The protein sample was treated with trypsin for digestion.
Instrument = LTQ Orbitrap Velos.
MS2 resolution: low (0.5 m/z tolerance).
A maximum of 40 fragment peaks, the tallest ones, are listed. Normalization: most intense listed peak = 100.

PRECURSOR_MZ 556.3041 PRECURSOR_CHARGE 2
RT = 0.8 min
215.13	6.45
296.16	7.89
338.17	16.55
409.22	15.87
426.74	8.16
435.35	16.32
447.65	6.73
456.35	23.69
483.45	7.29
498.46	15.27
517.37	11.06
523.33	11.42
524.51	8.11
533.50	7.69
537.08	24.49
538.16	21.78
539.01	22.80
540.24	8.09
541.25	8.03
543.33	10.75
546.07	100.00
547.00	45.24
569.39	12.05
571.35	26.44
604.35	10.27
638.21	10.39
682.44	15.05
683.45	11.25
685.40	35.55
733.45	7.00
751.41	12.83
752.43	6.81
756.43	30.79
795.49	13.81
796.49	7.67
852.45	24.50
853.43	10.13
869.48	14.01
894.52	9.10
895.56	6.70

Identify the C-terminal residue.
Arginine, written R.

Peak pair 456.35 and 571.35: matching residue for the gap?
Subtraction gives 115.00, which matches the residue mass of aspartate (D) (115.03).

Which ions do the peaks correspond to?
{"215.13": "a2+", "338.17": "b3-H2O+", "409.22": "b4-H2O+", "435.35": "y8++", "456.35": "y4+", "523.33": "b5-H2O+", "571.35": "y5+", "685.40": "y6+", "756.43": "y7+", "852.45": "y8-NH3+", "853.43": "y8-NH3+ 13C", "869.48": "y8+"}

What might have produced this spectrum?
ELLANDPIAR
Probability: 0.99
Other contenders: none close

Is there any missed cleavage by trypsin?
The peptide contains none.

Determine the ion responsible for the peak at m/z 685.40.
Ion y6+ is the peak at m/z 685.40: the last 6 residues (NDPIAR), charge 1+.

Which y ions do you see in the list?
y4, y5, y6, y7 and y8.